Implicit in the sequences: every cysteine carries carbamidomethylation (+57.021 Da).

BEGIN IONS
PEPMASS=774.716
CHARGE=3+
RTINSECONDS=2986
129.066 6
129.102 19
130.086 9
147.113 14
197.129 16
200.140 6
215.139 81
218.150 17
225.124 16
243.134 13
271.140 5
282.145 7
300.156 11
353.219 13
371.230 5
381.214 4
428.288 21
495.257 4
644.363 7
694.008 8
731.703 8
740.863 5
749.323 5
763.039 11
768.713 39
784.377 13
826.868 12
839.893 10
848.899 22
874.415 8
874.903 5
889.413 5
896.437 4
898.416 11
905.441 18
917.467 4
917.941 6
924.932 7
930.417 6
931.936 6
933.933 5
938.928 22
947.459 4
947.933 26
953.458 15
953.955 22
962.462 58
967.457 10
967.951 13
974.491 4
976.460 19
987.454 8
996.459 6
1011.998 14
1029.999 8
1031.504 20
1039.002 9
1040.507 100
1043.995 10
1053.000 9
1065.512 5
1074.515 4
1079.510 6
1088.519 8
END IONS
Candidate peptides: unassigned

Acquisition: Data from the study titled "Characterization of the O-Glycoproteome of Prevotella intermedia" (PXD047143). Species of origin: Prevotella intermedia ATCC 25611 = DSM 20706. Sample conditions: strain: ATCC 25611. Digestion enzyme: trypsin. Run on Orbitrap Fusion Lumos.